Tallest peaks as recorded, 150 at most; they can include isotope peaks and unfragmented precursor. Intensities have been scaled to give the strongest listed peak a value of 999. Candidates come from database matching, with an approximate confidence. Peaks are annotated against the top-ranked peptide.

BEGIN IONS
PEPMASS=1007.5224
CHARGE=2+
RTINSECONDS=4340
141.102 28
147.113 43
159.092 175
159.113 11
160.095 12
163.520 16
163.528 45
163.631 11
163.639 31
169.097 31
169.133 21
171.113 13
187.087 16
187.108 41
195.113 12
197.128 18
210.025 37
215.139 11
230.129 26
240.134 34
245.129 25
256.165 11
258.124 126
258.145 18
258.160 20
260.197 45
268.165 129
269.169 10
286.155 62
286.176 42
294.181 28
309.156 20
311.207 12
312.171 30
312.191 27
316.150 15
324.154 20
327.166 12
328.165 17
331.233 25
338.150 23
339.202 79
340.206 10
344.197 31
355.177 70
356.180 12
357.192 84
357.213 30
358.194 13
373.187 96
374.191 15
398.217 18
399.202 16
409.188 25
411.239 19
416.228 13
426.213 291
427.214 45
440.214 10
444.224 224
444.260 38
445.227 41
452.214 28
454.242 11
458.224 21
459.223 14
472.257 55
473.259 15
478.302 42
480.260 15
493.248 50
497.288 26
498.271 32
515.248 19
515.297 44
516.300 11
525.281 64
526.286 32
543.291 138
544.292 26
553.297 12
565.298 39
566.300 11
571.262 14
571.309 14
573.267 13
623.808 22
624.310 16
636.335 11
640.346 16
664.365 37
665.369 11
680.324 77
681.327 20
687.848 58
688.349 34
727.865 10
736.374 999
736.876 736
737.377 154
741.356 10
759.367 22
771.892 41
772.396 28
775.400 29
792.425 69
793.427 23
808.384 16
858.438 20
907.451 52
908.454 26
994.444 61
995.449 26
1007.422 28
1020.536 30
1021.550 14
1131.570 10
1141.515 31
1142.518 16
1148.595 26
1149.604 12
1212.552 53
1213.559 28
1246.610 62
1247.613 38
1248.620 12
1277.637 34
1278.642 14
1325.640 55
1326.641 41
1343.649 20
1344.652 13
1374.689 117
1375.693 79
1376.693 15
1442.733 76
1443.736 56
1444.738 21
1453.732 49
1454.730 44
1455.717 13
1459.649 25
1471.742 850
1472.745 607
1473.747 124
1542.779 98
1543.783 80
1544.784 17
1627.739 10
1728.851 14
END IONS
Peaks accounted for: y1+ +K 147.113; y2+ +L 260.197; y3+ +A 331.233; y4+ +F 478.302; y6+ +GE 664.365; y7+ +Q 792.425; y8+ +D 907.451; y9+ +I 1020.536; y10+ +Q 1148.595; y11+ +E 1277.637; y12+ +P 1374.689; y12++ 687.848; y13+ +P 1471.742; y13++ 736.374; y14+ +A 1542.779; y14++ 771.892; y15+ +W 1728.851; b2+ +VS 187.108; b3+ +V 286.176; b4+ +W 472.257; b5+ +A 543.291; b6+ +P 640.346; y7-NH3+ 775.400; y10-NH3+ 1131.570; y13-H2O+ 1453.732; y13-NH3++ 727.865; b2-H2O+ 169.097; b3-H2O+ 268.165; b4-H2O+ 454.242; b5-H2O+ 525.281; a2+ 159.113; a4+ 444.260; a5+ 515.297; internal PP 195.113; internal WA-CO 230.129; internal WA 258.124; internal VW-CO 258.160; internal VW 286.155; internal PPE 324.154; internal WAP 355.177; internal VWA 357.192; internal SVW 373.187; internal SVWA 444.224; internal PPEQ 452.214; internal PPEQI 565.298; internal PPEQID 680.324; immonium W 159.092; immonium W isotope 160.095; b3-H2O+ isotope 269.169; internal WAP isotope 356.180; internal VWA isotope 358.194; internal SVW isotope 374.191; internal SVWA isotope 445.227; b4+ isotope 473.259; a5+ isotope 516.300; b5-H2O+ isotope 526.286; b5+ isotope 544.292; internal PPEQI isotope 566.300; y6+ isotope 665.369; internal PPEQID isotope 681.327; y12++ isotope 688.349; y13++ isotope 736.876; y13++ 2nd isotope 737.377; y14++ isotope 772.396; y7+ isotope 793.427; y8+ isotope 908.454; y10+ isotope 1149.604; y11+ isotope 1278.642; y12+ isotope 1375.693; y12+ 2nd isotope 1376.693; y13-H2O+ isotope 1454.730; y13+ isotope 1472.745; y13+ 2nd isotope 1473.747; y14+ isotope 1543.783; y14+ 2nd isotope 1544.784
First choice: VSVWAPPEQIDQGEFALK
Match probability: 99%
Modified residues: none | Elemental formula: C93H140N22O28 | Calculated mass: 2013.0207 Da | Explained intensity: 75% | Bond coverage: 15 of 17 | Source protein: Aminopeptidase (PLOB_00050145, A0ABN8Q1J9) | Neutral mass: 2013.030 Da

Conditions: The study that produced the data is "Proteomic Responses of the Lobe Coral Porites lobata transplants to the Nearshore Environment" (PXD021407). Species sampled: Porites lobata. The protein sample was treated with trypsin for digestion. For these measurements the instrument was Q Exactive and fragmentation was done by HCD.